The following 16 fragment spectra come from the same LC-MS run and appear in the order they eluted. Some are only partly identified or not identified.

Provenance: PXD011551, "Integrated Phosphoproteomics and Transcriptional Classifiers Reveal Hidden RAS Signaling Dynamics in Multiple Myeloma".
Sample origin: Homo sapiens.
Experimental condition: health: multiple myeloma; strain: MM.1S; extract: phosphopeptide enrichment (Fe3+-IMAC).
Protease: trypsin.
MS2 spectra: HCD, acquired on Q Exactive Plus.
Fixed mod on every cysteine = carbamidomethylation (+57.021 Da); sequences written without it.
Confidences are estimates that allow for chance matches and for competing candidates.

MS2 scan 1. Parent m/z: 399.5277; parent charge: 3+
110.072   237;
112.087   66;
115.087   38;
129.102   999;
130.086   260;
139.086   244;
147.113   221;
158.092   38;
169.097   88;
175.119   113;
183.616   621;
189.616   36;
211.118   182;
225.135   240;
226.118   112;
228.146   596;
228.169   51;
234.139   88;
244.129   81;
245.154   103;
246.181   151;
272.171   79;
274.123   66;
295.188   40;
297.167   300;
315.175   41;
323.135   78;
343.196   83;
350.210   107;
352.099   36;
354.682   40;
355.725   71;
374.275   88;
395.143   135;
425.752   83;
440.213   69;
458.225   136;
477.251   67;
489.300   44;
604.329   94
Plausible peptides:
- ARS[+79.9663]PTDDKVK, high
- ARSPT[+79.9663]DDKVK, very low
Precursor mass error: +1.2 ppm | Intensity explained: 56% | Species: Homo sapiens | Residues whose order the peaks leave open: A1-R2, P4-T5
Assignments for the first candidate: 147.113 (y1), 246.181 (y2), 374.275 (y3), 489.300 (y4), 245.154 (y4 2+), 604.329 (y5), 228.146 (b2), 395.143 (b3), 129.102 (y1-H2O), 130.086 (y1-NH3), 228.169 (y2-H2O), 211.118 (b2-NH3), 297.167 (b3-H3PO4), 343.196 (int(DKV)), 458.225 (int(DDKV)), 112.087 (Imm-R-NH3)

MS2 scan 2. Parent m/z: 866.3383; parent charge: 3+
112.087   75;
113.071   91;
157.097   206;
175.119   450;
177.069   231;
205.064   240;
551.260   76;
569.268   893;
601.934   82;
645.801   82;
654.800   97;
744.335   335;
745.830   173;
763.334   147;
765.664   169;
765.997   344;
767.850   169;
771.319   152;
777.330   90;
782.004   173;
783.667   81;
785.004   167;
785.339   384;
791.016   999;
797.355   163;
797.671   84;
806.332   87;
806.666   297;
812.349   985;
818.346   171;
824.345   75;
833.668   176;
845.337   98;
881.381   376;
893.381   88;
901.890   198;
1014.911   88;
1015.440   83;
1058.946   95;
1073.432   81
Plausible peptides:
- M[+15.9949]GPSGGEGM[+15.9949]EPERRDS[+79.9663]QDGSSYR, high
Precursor mass error: -1.0 ppm | Intensity explained: 36% | Species: Homo sapiens | Residues whose order the peaks leave open: M1-G2, P3-S16, Q17-D18, G19-Y22
Assignments: 175.119 (y1), 569.268 (y5), 812.349 (y7), 205.064 (b2), 551.260 (y5-H2O), 654.800 (y11-H3PO4 2+), 767.850 (y13-H3PO4 2+), 177.069 (a2), 112.087 (Imm-R-NH3)

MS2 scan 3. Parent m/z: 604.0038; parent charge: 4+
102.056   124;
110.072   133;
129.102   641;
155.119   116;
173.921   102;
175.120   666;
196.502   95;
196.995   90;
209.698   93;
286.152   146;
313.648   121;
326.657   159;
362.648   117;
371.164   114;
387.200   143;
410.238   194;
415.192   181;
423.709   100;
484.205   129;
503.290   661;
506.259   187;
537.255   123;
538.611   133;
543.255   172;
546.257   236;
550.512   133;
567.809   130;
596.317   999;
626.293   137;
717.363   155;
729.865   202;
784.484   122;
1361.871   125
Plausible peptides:
- REEQT[+79.9663]DT[+79.9663]SDGESVTHHIRR, low
- REEQT[+79.9663]DTS[+79.9663]DGESVTHHIRR, low
Species: Homo sapiens
Assignments for the first candidate: 175.120 (y1), 410.238 (y6 2+), 503.290 (y8 2+), 567.809 (y9 2+), 596.317 (y10 2+), 286.152 (b2), 415.192 (b3), 543.255 (b4), 626.293 (b5-H3PO4), 313.648 (b5-H3PO4 2+), 371.164 (b6-H3PO4 2+), 387.200 (a3), 102.056 (Imm-E), 110.072 (Imm-H)

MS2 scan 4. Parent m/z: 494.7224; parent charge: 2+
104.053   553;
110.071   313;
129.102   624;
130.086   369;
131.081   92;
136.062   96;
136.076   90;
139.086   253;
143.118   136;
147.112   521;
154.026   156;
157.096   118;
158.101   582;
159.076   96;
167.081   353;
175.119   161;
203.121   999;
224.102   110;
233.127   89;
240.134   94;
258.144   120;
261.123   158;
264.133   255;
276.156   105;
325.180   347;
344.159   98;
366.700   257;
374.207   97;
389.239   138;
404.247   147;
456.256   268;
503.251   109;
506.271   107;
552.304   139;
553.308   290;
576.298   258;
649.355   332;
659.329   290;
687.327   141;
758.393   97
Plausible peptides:
- AST[+79.9663]PYIEK, very high
Precursor mass error: -1.2 ppm | Intensity explained: 36% | Species: Homo sapiens | Residues whose order the peaks leave open: A1-S2
Assignments: 147.112 (y1), 276.156 (y2), 389.239 (y3), 552.304 (y4), 649.355 (y5), 325.180 (y5 2+), 159.076 (b2), 129.102 (y1-H2O), 130.086 (y1-NH3), 258.144 (y2-H2O), 366.700 (y6-H3PO4 2+), 131.081 (a2), 374.207 (int(PYI)), 503.251 (int(PYIE)), 136.076 (Imm-Y)

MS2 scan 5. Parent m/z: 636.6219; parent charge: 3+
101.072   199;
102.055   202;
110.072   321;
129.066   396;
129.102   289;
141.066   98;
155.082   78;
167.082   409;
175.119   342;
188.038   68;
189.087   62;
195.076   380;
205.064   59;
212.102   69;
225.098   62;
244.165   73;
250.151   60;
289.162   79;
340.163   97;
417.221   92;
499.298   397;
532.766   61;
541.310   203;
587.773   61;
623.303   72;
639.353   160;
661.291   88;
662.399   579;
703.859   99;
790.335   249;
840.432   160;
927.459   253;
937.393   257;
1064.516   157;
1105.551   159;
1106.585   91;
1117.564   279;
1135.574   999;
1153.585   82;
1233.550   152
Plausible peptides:
- AGAGM[+15.9949]ITQHSSNAS[+79.9663]PINR, very high
Precursor mass error: +4.3 ppm | Intensity explained: 35% | Species: Homo sapiens | Residues whose order the peaks leave open: A1-G2, A3-S14, P15-I16
Assignments: 175.119 (y1), 289.162 (y2), 499.298 (y4), 250.151 (y4 2+), 129.066 (b2), 639.353 (y6-H3PO4), 840.432 (y8-H3PO4), 927.459 (y9-H3PO4), 1064.516 (y10-H3PO4), 532.766 (y10-H3PO4 2+), 703.859 (y13-H3PO4 2+), 340.163 (b5-CH4SO), 101.072 (a2), 110.072 (Imm-H)

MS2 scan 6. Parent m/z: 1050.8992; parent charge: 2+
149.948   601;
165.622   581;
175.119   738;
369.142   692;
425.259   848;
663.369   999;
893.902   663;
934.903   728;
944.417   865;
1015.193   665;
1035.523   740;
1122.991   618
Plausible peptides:
- EEQT[+79.9663]DTS[+79.9663]DGESVTHHIR, very low
- EEQT[+79.9663]DT[+79.9663]SDGESVTHHIR, very low
- EEQTDT[+79.9663]S[+79.9663]DGESVTHHIR, very low
Species: Homo sapiens
Assignments for the first candidate: 175.119 (y1), 425.259 (y3), 663.369 (y5), 1035.523 (y9), 369.142 (b3-H2O)

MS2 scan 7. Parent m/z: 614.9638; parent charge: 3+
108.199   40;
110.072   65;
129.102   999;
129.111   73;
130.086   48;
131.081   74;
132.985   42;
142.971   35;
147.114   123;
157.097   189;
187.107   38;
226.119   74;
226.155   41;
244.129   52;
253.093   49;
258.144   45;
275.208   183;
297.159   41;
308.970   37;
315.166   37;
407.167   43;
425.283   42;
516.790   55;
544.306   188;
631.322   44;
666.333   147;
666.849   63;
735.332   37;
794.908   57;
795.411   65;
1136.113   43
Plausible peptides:
- GVSAVAGPHDIGAS[+79.9663]PGDKK, high
Precursor mass error: +1.2 ppm | Intensity explained: 80% | Species: Homo sapiens | Residues whose order the peaks leave open: G1-V2, V5-S14, P15-D17
Assignments: 147.114 (y1), 275.208 (y2), 544.306 (y5), 157.097 (b2), 244.129 (b3), 315.166 (b4), 130.086 (y1-NH3), 187.107 (y3-NH3 2+), 666.333 (y14-H3PO4 2+), 794.908 (y17-H3PO4 2+), 226.119 (b3-H2O), 297.159 (b4-H2O), 129.102 (a2), 253.093 (int(HD)), 258.144 (int(VSA)), 407.167 (int(GPHD)), 110.072 (Imm-H), 795.411 (y17-H3PO4 2+ isotope)

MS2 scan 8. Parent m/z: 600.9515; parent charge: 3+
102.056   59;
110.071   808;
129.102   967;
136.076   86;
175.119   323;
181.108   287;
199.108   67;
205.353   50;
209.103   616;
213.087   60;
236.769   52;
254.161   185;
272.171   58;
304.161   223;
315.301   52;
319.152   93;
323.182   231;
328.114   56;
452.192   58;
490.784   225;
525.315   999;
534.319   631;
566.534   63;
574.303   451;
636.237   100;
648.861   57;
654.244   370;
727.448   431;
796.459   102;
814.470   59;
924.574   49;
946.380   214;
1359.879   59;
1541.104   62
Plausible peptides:
- HAQDSDPRS[+79.9663]PTLGIAR, high
Precursor mass error: +0.6 ppm | Intensity explained: 60% | Species: Homo sapiens | Residues whose order the peaks leave open: H1-A2, Q3-D4, S5-D6, P7-S9, P10-A15
Assignments: 175.119 (y1), 727.448 (y7), 574.303 (y10 2+), 209.103 (b2), 452.192 (b4), 654.244 (b6), 796.459 (y8-H3PO4), 525.315 (y10-H3PO4 2+), 319.152 (b3-H2O), 636.237 (b6-H2O), 181.108 (a2), 199.108 (int(PT)), 213.087 (int(DP)), 254.161 (int(PR)), 110.071 (Imm-H)

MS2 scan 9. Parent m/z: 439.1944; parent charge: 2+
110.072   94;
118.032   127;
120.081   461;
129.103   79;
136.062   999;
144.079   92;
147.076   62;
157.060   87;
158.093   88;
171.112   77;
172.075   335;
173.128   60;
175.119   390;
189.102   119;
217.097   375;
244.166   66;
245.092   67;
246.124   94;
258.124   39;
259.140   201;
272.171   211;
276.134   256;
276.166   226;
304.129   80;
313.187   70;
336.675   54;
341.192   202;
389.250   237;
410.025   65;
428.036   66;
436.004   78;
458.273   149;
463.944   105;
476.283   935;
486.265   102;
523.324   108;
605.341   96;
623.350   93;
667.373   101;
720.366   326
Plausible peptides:
- SS[+79.9663]FSITR, moderate
- S[+79.9663]SFSITR, very low
Species: Homo sapiens
Assignments for the first candidate: 175.119 (y1), 276.166 (y2), 389.250 (y3), 476.283 (y4), 623.350 (y5), 158.093 (y1-NH3), 259.140 (y2-NH3), 458.273 (y4-H2O), 605.341 (y5-H2O), 157.060 (b2-H3PO4), 304.129 (b3-H3PO4), 120.081 (Imm-F)

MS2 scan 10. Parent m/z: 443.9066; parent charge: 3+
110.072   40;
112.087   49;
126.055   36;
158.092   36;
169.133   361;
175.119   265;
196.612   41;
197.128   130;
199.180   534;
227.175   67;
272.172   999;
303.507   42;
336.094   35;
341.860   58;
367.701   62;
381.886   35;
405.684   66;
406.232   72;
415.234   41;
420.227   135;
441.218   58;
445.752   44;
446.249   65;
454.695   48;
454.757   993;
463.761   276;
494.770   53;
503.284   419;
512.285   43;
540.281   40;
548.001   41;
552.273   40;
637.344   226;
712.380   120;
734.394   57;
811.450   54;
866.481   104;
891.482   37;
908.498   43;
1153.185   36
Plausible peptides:
- LLPPVGTGRS[+79.9663]PR, high
Precursor mass error: +1.0 ppm | Intensity explained: 72% | Species: Homo sapiens | Residues whose order the peaks leave open: P3-V5, G6-S10
Assignments: 175.119 (y1), 272.172 (y2), 405.684 (y7 2+), 552.273 (y10 2+), 227.175 (b2), 158.092 (y1-NH3), 712.380 (y7-H3PO4), 811.450 (y8-H3PO4), 406.232 (y8-H3PO4 2+), 908.498 (y9-H3PO4), 454.757 (y9-H3PO4 2+), 503.284 (y10-H3PO4 2+), 199.180 (a2), 169.133 (int(PV-CO)), 197.128 (int(PV)), 112.087 (Imm-R-NH3)

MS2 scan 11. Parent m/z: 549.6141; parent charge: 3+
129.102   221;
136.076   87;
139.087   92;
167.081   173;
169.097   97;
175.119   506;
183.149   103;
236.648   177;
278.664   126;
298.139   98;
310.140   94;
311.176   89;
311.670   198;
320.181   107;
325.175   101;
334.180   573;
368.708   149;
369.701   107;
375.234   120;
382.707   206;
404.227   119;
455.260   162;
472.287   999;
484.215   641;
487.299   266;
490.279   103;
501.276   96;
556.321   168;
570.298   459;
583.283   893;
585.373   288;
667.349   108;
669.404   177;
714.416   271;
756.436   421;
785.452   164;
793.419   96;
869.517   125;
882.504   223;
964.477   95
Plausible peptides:
- KRSES[+79.9663]PPAELPSLR, very high
Precursor mass error: +1.0 ppm | Intensity explained: 51% | Species: Homo sapiens | Residues whose order the peaks leave open: K1-E4, S12-L13
Assignments: 175.119 (y1), 375.234 (y3), 472.287 (y4), 236.648 (y4 2+), 585.373 (y5), 714.416 (y6), 785.452 (y7), 882.504 (y8), 490.279 (y9 2+), 501.276 (b4), 455.260 (y4-NH3), 570.298 (b5-H3PO4), 667.349 (b6-H3PO4), 334.180 (b6-H3PO4 2+), 382.707 (b7-H3PO4 2+), 964.477 (b9-H3PO4), 169.097 (int(PA)), 298.139 (int(PAE))

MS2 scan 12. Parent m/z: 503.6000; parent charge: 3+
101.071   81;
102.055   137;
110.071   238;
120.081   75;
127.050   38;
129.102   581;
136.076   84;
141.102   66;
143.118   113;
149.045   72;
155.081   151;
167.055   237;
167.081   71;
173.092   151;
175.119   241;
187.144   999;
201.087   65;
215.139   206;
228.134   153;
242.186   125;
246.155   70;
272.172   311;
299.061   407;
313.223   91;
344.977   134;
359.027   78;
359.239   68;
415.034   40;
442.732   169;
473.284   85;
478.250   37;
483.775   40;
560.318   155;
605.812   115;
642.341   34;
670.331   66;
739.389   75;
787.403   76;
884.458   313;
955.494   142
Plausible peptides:
- TLLKAPGS[+79.9663]TSNLAR, moderate
- TLLKAPGST[+79.9663]SNLAR, very low
Species: Homo sapiens
Assignments for the first candidate: 175.119 (y1), 246.155 (y2), 359.239 (y3), 473.284 (y4), 560.318 (y5), 215.139 (b2), 787.403 (y8-H3PO4), 884.458 (y9-H3PO4), 442.732 (y9-H3PO4 2+), 955.494 (y10-H3PO4), 478.250 (y10-H3PO4 2+), 187.144 (a2), 155.081 (int(PG)), 228.134 (int(NL)), 242.186 (int(LK)), 313.223 (int(LKA))

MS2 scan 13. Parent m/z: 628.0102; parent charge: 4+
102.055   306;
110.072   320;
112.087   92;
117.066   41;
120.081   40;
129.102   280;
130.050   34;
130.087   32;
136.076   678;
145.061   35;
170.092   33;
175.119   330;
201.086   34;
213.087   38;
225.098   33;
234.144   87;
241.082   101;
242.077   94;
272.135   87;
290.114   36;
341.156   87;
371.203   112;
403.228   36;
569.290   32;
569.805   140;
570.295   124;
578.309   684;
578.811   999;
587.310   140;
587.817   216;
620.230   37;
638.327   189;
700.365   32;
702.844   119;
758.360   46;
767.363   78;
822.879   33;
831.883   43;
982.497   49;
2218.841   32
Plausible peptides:
- GSYGS[+79.9663]DAEEEEYRQQLSEHSK, moderate
- GS[+79.9663]YGSDAEEEEYRQQLSEHSK, very low
Species: Homo sapiens
Assignments for the first candidate: 234.144 (y2), 371.203 (y3), 700.365 (y6), 638.327 (y10 2+), 702.844 (y11 2+), 767.363 (y12 2+), 831.883 (y13 2+), 145.061 (b2), 129.102 (y1-H2O), 130.087 (y1-NH3), 758.360 (y12-H2O 2+), 822.879 (y13-H2O 2+), 290.114 (b3-H2O), 620.230 (b7-H3PO4), 117.066 (a2), 102.055 (Imm-E), 110.072 (Imm-H), 112.087 (Imm-R-NH3), 136.076 (Imm-Y)

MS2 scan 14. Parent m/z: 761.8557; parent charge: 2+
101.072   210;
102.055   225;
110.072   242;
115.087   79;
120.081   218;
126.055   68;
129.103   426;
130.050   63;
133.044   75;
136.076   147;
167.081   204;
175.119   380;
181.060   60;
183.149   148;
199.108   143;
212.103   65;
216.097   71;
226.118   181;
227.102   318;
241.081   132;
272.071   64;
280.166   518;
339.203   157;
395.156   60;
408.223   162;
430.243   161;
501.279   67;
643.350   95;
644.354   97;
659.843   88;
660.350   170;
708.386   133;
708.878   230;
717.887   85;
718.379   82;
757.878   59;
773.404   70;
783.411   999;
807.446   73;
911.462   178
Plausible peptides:
- SFS[+79.9663]PLQPGQAPTGR, moderate
- S[+79.9663]FSPLQPGQAPTGR, very low
Species: Homo sapiens
Assignments for the first candidate: 175.119 (y1), 430.243 (y4), 501.279 (y5), 783.411 (y8), 911.462 (y9), 339.203 (int(PLQ)), 101.072 (Imm-Q), 120.081 (Imm-F)

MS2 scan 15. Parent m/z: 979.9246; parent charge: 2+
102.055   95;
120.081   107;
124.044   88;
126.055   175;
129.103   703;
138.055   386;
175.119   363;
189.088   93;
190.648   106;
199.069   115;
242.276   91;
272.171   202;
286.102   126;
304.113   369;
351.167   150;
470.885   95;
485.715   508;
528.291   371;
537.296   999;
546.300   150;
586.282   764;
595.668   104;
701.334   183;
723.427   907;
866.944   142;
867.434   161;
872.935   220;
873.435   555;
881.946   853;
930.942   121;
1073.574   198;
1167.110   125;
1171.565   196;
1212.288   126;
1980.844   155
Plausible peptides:
- STDVGFT[+79.9663]PPSS[+79.9663]PPTRPR, moderate
- STDVGFT[+79.9663]PPS[+79.9663]SPPTRPR, very low
Species: Homo sapiens
Assignments for the first candidate: 175.119 (y1), 272.171 (y2), 723.427 (y6), 1171.565 (y10), 586.282 (y10 2+), 189.088 (b2), 304.113 (b3), 1073.574 (y10-H3PO4), 537.296 (y10-H3PO4 2+), 701.334 (y12-H3PO4 2+), 286.102 (b3-H2O), 930.942 (precursor-H3PO4 2+), 120.081 (Imm-F)

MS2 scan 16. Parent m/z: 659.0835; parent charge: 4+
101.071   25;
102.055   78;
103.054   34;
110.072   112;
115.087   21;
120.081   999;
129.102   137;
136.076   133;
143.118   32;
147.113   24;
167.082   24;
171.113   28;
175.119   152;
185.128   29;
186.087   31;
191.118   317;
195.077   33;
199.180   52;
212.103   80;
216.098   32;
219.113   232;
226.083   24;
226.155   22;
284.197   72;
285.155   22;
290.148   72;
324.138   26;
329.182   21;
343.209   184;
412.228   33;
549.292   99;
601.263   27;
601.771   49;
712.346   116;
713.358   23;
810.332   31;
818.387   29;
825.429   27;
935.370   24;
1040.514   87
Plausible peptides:
- FAANPNQNKNVALLSQLYHS[+79.9663]PAR, high
Precursor mass error: +5.2 ppm | Intensity explained: 81% | Species: Homo sapiens | Residues whose order the peaks leave open: F1-A2, N4-L17, H19-S20, P21-A22
Assignments: 175.119 (y1), 343.209 (y3), 324.138 (y5 2+), 810.332 (y6), 219.113 (b2), 290.148 (b3), 412.228 (y4-H3PO4), 549.292 (y5-H3PO4), 712.346 (y6-H3PO4), 825.429 (y7-H3PO4), 191.118 (a2), 143.118 (int(VA-CO)), 171.113 (int(VA)), 185.128 (int(AL)), 186.087 (int(AN)), 212.103 (int(NP)), 216.098 (int(SQ)), 284.197 (int(VAL)), 285.155 (int(NVA)), 329.182 (int(LSQ)), 101.071 (Imm-Q), 110.072 (Imm-H), 120.081 (Imm-F), 136.076 (Imm-Y)